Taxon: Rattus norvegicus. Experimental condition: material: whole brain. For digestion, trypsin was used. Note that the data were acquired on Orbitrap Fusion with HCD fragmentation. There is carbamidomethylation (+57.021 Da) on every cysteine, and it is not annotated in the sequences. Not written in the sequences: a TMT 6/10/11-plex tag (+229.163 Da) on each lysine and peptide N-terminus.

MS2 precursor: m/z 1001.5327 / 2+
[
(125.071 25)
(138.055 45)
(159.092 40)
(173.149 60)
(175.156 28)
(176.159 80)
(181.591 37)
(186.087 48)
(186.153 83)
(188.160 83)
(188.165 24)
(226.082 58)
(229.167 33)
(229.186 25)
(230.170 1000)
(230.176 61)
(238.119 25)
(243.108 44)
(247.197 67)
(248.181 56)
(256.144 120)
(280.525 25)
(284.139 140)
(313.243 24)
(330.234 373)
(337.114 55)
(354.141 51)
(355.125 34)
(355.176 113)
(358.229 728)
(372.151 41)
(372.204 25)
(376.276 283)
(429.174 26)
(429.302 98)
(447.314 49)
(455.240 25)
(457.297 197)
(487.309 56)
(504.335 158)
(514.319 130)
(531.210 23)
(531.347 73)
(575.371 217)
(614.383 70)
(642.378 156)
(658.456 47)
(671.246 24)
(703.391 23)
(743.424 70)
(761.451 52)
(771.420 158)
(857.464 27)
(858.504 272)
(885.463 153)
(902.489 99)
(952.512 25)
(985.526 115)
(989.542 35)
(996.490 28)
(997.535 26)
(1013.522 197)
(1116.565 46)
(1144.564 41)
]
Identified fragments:
- imm. W, 159.092
- int GQ, 186.087
- cleaved tag, 230.170
- int NQ, 243.108
- int PW-CO, 256.144
- int PW, 284.139
- a1, 330.234
- int QEN-H2O, 354.141
- int PWA, 355.176
- b1, 358.229
- int QEN, 372.151
- y1, 376.276
- int GQEN, 429.174
- a2, 429.302
- b2, 457.297
- y2-NH3, 487.309
- y2, 504.335
- b3, 514.319
- y3, 575.371
- a4, 614.383
- b4, 642.378
- a5, 743.424
- y4, 761.451
- b5, 771.420
- a6, 857.464
- y5, 858.504
- b6, 885.463
- a7, 985.526
- y6, 989.542
- b7-NH3, 996.490
- b7, 1013.522
- a8, 1116.565
- b8, 1144.564
Peptide matches: {"QVGQENQMPWAQK": "99%"}
Elemental formula: C82[13C]8H142N22[15N]2O25S | Monoisotopic mass: 2001.0508 Da | Backbone bonds with an ion: 12 of 12 | From protein: Maleylacetoacetate isomerase (Gstz1, P57113) | Position in protein: 121-133 | Protein's organism: Rattus norvegicus | Observed mass: 2001.051 Da